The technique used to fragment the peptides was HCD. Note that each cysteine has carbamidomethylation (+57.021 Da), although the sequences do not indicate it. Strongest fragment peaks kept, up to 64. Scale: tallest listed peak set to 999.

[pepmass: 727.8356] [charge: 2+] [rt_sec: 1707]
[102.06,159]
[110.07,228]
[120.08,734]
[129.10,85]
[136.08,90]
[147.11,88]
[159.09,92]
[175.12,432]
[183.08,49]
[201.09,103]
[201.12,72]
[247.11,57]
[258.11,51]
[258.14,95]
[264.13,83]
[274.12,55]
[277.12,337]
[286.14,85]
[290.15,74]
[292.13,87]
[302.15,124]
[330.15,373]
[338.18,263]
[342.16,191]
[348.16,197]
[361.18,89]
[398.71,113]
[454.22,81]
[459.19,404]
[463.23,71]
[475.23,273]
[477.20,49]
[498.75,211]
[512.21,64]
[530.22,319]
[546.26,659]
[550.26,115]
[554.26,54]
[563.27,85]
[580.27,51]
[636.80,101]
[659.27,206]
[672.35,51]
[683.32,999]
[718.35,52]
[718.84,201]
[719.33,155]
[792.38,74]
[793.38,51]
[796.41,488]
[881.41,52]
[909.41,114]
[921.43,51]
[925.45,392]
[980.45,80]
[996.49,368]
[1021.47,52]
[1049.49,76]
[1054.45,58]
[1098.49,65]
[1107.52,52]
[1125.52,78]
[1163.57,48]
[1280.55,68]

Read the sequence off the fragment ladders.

The 2+ precursor at m/z 727.8356 corresponds to a neutral mass of 1453.657 Da.

In the y series, reading runs from the C-terminus and begins at water plus a proton (19.018):
y1 175.12: +156.10 = R
y2 290.15: +115.03 = D
y3 361.18: +71.03 = A
y4 475.23: +114.05 = N
y5 546.26: +71.03 = A
y6 683.32: +137.06 = H
y7 796.41: +113.09 = L/I
y8 925.45: +129.04 = E
y9 996.49: +71.04 = A
y10 1125.52: +129.03 = E
How far from the last y ion to MH+? 329.14 = residues left unassigned

The b ladder begins at 1.007 (a proton) and is read from the N-terminus:
b(n) 183.08: +182.07 = residues left unassigned
b(n) 330.15: +147.07 = F
b(n) 459.19: +129.04 = E
b(n) 530.22: +71.03 = A
b(n) 659.27: +129.05 = E
b(n) 909.41: +250.14 = maybe H + L/I; order not shown
b(n) 980.45: +71.04 = A
b(n) 1280.55: +300.10 = residues left unassigned
Delta (MH+ - H2O - last b): 156.10 = R

Together the steps give [182.07]FEAELHANADR, with each open stretch written as its mass. Each L may be isoleucine.

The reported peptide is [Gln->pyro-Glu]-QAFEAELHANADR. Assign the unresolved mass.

The gap of 182.07 is [Gln->pyro-Glu]-QA, calculated 182.069.
Calculated mass 1453.659 Da; observed 1453.657 Da.

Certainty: confident
Labelled peaks: 102.06 [immonium E] | 110.07 [immonium H] | 120.08 [immonium F] | 175.12 [y1] | 183.08 [b2] | 201.09 [internal EA] | 277.12 [internal FE] | 290.15 [y2] | 302.15 [a3] | 330.15 [b3] | 342.16 [y6^2] | 348.16 [internal AFE] | 361.18 [y3] | 398.71 [y7^2] | 454.22 [y8-18^2] | 459.19 [b4] | 463.23 [y8^2] | 475.23 [y4] | 477.20 [internal FEAE] | 498.75 [y9^2] | 512.21 [b5-18] | 530.22 [b5] | 546.26 [y5] | 554.26 [y10-18^2] | 563.27 [y10^2] | 636.80 [y11^2] | 659.27 [b6] | 683.32 [y6] | 718.84 [parent-18^2] | 719.33 [parent-17^2] | 796.41 [y7] | 909.41 [b8] | 925.45 [y8] | 980.45 [b9] | 996.49 [y9] | 1107.52 [y10-18] | 1125.52 [y10] | 1280.55 [b12]